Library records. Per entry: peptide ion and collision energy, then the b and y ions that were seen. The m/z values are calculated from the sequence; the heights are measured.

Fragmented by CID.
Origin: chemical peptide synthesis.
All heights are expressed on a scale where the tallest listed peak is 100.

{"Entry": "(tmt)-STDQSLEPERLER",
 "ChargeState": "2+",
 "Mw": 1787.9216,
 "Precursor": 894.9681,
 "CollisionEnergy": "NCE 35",
 "x": [317.202, 400.225, 417.246, 418.250, 533.277, 573.347, 628.833, 661.335, 686.347, 702.389, 736.871, 743.391, 748.367, 799.442, 807.912, 861.452, 928.485, 990.494, 1041.569, 1087.547, 1128.601, 1216.589, 1256.659, 1371.686, 1372.691, 1472.734, 1485.775, 1614.817],
 "ab": [3, 3, 10, 5, 100, 21, 36, 10, 7, 3, 5, 5, 7, 63, 56, 18, 4, 90, 3, 1, 8, 22, 78, 1, 3, 3, 4, 47],
 "label": ["b1+", "y6++", "y3+", "b2+", "b3+", "y4+", "y10++", "b4+", "y11++", "y5+", "y12++", "b11++", "b5+", "y6+", "b12++", "b6+", "y7+", "b7+", "y8+", "b8+", "y9+", "b9+", "y10+", "y11+", "b10+", "y12+", "b11+", "b12+"]}

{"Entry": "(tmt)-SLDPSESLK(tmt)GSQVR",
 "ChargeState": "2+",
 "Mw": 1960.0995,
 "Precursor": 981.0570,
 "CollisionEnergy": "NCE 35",
 "x": [317.202, 402.246, 430.286, 545.313, 546.299, 552.340, 660.378, 708.904, 766.418, 844.467, 858.441, 894.001, 903.557, 945.473, 1016.641, 1103.673, 1415.815, 1416.801, 1531.828, 1786.995],
 "ab": [3, 2, 3, 48, 17, 4, 1, 100, 1, 2, 4, 2, 10, 1, 1, 7, 2, 48, 1, 1],
 "label": ["b1+", "y3+", "b2+", "b3+", "y5+", "y8++", "y10++", "y11++", "y12++", "b12++", "b6+", "b13++", "y6+", "b7+", "y7+", "y8+", "b9+", "y11+", "y12+", "b13+"]}

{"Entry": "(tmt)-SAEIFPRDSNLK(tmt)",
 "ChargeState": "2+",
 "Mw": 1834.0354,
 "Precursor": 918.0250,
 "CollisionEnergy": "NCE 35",
 "x": [317.202, 376.276, 388.239, 489.360, 515.798, 517.282, 529.811, 573.311, 603.403, 630.366, 659.888, 673.849, 690.435, 724.409, 730.391, 759.927, 777.434, 805.462, 874.487, 961.563, 1030.588, 1058.616, 1145.615, 1205.684, 1232.647, 1318.768, 1346.690, 1447.811, 1459.774, 1518.848],
 "ab": [4, 18, 5, 17, 2, 43, 5, 4, 7, 30, 42, 14, 100, 4, 10, 10, 39, 14, 10, 3, 11, 35, 92, 36, 3, 27, 12, 10, 14, 11],
 "label": ["b1+", "y1+", "b2+", "y2+", "b7++", "b3+", "y7++", "b8++", "y3+", "b4+", "y9++", "b10++", "y4+", "y10++", "b11++", "y11++", "b5+", "y5+", "b6+", "y6+", "b7+", "y7+", "b8+", "y8+", "b9+", "y9+", "b10+", "y10+", "b11+", "y11+"]}

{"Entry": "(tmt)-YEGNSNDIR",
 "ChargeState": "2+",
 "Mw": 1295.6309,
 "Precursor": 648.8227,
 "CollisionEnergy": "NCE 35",
 "x": [288.203, 393.234, 522.276, 579.298, 693.341, 775.369, 780.373, 894.415, 904.412, 1009.442, 1122.526],
 "ab": [63, 3, 6, 2, 2, 4, 2, 2, 3, 100, 4],
 "label": ["y2+", "b1+", "b2+", "b3+", "b4+", "y7+", "b5+", "b6+", "y8+", "b7+", "b8+"]}

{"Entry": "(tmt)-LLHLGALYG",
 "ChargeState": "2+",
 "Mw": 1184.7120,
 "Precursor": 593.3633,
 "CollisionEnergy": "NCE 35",
 "x": [239.103, 343.254, 352.187, 353.744, 382.255, 417.774, 456.338, 474.316, 555.847, 706.481, 763.503, 834.540, 947.624],
 "ab": [2, 2, 1, 4, 26, 100, 7, 98, 55, 6, 2, 7, 4],
 "label": ["y2+", "b1+", "y3+", "b4++", "b5++", "b6++", "b2+", "b7++", "b8++", "b4+", "b5+", "b6+", "b7+"]}

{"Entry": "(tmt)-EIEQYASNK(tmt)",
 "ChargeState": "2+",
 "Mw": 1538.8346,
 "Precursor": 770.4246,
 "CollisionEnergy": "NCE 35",
 "x": [359.213, 376.276, 472.297, 490.319, 577.351, 601.339, 648.388, 729.398, 811.451, 892.461, 939.510, 963.498, 1050.531, 1068.552, 1164.573, 1181.636],
 "ab": [75, 27, 50, 29, 73, 100, 91, 77, 73, 63, 68, 55, 32, 74, 23, 60],
 "label": ["b1+", "y1+", "b2+", "y2+", "y3+", "b3+", "y4+", "b4+", "y5+", "b5+", "y6+", "b6+", "b7+", "y7+", "b8+", "y8+"]}

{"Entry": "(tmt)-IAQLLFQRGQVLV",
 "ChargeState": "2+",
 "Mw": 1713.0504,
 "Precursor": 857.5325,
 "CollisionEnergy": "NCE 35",
 "x": [343.254, 414.291, 458.297, 530.319, 542.350, 600.377, 628.887, 655.434, 671.420, 692.917, 742.451, 768.518, 798.993, 799.478, 915.586, 946.547, 1043.645, 1059.631, 1172.715, 1199.746, 1256.768, 1300.774, 1371.811, 1384.826, 1483.895],
 "ab": [21, 14, 1, 2, 30, 17, 7, 33, 12, 100, 76, 47, 76, 57, 22, 33, 16, 32, 20, 4, 3, 17, 44, 5, 2],
 "label": ["b1+", "b2+", "y4+", "y9++", "b3+", "b8++", "b9++", "b4+", "y6+", "b10++", "b11++", "b5+", "b12++", "y7+", "b6+", "y8+", "b7+", "y9+", "y10+", "b8+", "b9+", "y11+", "y12+", "b10+", "b11+"]}

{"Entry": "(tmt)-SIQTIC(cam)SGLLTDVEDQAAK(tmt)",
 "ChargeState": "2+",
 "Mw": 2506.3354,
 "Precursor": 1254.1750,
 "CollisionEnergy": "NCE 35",
 "x": [376.276, 430.286, 447.313, 518.350, 558.345, 646.409, 659.393, 744.909, 761.435, 772.477, 890.478, 932.507, 989.547, 1019.539, 1039.536, 1076.561, 1096.078, 1104.573, 1189.645, 1205.621, 1302.729, 1318.705, 1403.777, 1431.789, 1488.811, 1518.803, 1575.843, 1617.872, 1735.873, 1746.915, 1848.957, 1861.941, 1950.005, 1990.000],
 "ab": [12, 13, 21, 5, 34, 76, 44, 15, 25, 42, 21, 37, 100, 26, 2, 27, 8, 49, 82, 78, 59, 65, 23, 6, 36, 91, 43, 21, 84, 19, 24, 80, 21, 12],
 "label": ["y1+", "b2+", "y2+", "y3+", "b3+", "y4+", "b4+", "y12++", "y5+", "b5+", "y6+", "b6+", "y7+", "b7+", "y17++", "b8+", "y18++", "y8+", "b9+", "y9+", "b10+", "y10+", "b11+", "y11+", "y12+", "b12+", "y13+", "b13+", "y14+", "b14+", "y15+", "b15+", "y16+", "b16+"]}

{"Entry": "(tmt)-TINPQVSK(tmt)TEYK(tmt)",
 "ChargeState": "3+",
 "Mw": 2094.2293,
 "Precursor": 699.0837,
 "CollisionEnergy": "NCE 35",
 "x": [331.218, 376.276, 444.302, 539.339, 558.345, 563.847, 607.363, 655.398, 656.897, 663.911, 668.382, 714.435, 720.927, 769.429, 778.956, 783.456, 826.475, 860.488, 883.017, 969.557, 1126.687, 1213.719, 1312.788],
 "ab": [8, 8, 10, 20, 25, 6, 10, 3, 9, 13, 8, 5, 2, 49, 22, 6, 32, 4, 19, 100, 1, 4, 1],
 "label": ["b1+", "y1+", "b2+", "y2+", "b3+", "y5++", "y6++", "b4+", "y7++", "b8++", "y3+", "b9++", "y8++", "y4+", "b10++", "b5+", "y10++", "b11++", "y11++", "b7+", "y5+", "y6+", "y7+"]}

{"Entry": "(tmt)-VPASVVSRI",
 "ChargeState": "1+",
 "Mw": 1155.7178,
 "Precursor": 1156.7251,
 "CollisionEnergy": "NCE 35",
 "x": [329.239, 375.235, 426.291, 474.303, 497.328, 573.372, 584.361, 660.404, 683.429, 731.441, 782.497, 828.494, 869.529, 1025.630],
 "ab": [10, 1, 6, 3, 9, 3, 26, 4, 44, 1, 49, 29, 26, 100],
 "label": ["b1+", "y3+", "b2+", "y4+", "b3+", "y5+", "b4+", "y6+", "b5+", "y7+", "b6+", "y8+", "b7+", "b8+"]}

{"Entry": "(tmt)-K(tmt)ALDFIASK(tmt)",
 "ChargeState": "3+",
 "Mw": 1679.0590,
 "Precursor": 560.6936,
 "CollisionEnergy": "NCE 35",
 "x": [294.218, 329.736, 376.276, 386.278, 443.792, 463.308, 517.326, 534.345, 573.868, 609.387, 647.429, 652.903, 794.497, 886.576, 909.524, 1033.645],
 "ab": [2, 6, 5, 8, 100, 13, 25, 29, 24, 18, 8, 4, 32, 2, 4, 2],
 "label": ["b1++", "b2++", "y1+", "b3++", "b4++", "y2+", "b5++", "y3+", "b6++", "b7++", "y4+", "b8++", "y5+", "b4+", "y6+", "b5+"]}

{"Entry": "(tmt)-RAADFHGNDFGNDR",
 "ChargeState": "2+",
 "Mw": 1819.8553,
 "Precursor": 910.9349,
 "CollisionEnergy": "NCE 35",
 "x": [386.271, 457.308, 461.210, 528.346, 607.299, 608.279, 643.372, 723.306, 766.366, 790.441, 823.879, 837.349, 894.370, 927.500, 984.521, 1031.429, 1098.564, 1178.497, 1213.591, 1293.524, 1360.660, 1364.561, 1417.681, 1435.599, 1531.724, 1646.751],
 "ab": [3, 2, 2, 5, 4, 85, 100, 2, 3, 3, 22, 2, 8, 3, 1, 3, 4, 93, 85, 2, 2, 1, 2, 8, 2, 48],
 "label": ["b1+", "b2+", "y4+", "b3+", "b9++", "y5+", "b4+", "y6+", "b12++", "b5+", "b13++", "y7+", "y8+", "b6+", "b7+", "y9+", "b8+", "y10+", "b9+", "y11+", "b10+", "y12+", "b11+", "y13+", "b12+", "b13+"]}

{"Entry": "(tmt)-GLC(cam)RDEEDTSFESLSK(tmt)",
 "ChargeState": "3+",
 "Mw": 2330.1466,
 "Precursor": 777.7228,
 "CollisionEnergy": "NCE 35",
 "x": [287.192, 358.707, 376.276, 400.276, 416.221, 463.308, 480.742, 513.787, 545.263, 560.306, 576.392, 602.777, 621.824, 653.301, 663.424, 686.346, 696.817, 716.407, 750.867, 770.351, 792.466, 808.380, 831.434, 834.872, 878.388, 886.431, 934.930, 939.535, 960.477, 966.446, 978.446, 1022.988, 1026.567, 1089.520, 1127.615, 1204.547, 1242.641, 1305.594, 1371.684, 1392.626, 1500.727, 1668.737],
 "ab": [1, 3, 16, 2, 22, 40, 10, 1, 16, 4, 16, 100, 2, 9, 44, 2, 18, 3, 6, 8, 15, 1, 4, 65, 33, 2, 22, 10, 3, 2, 13, 2, 8, 21, 53, 5, 4, 2, 2, 2, 4, 1],
 "label": ["b1+", "b4++", "y1+", "b2+", "b5++", "y2+", "b6++", "y7++", "b7++", "b3+", "y3+", "b8++", "y9++", "b9++", "y4+", "y10++", "b10++", "b4+", "y11++", "b11++", "y5+", "y12++", "b5+", "b12++", "b13++", "y13++", "b14++", "y6+", "b6+", "y14++", "b15++", "y15++", "y7+", "b7+", "y8+", "b8+", "y9+", "b9+", "y10+", "b10+", "y11+", "b12+"]}

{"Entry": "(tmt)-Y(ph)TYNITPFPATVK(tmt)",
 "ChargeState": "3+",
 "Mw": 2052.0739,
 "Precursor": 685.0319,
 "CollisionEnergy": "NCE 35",
 "x": [372.744, 376.276, 446.279, 473.200, 475.344, 494.805, 545.329, 574.248, 576.392, 601.871, 647.429, 658.892, 737.311, 740.424, 744.482, 790.948, 851.354, 891.550, 964.438, 988.603, 1065.486, 1089.651, 1309.607],
 "ab": [59, 34, 3, 5, 15, 100, 38, 3, 19, 2, 14, 9, 3, 3, 52, 3, 9, 5, 29, 34, 54, 2, 14],
 "label": ["y5++", "y1+", "y6++", "b1+", "y2+", "y7++", "y8++", "b2+", "y3+", "y9++", "y4+", "y10++", "b3+", "y11++", "y5+", "y12++", "b4+", "y6+", "b5+", "y7+", "b6+", "y8+", "b8+"]}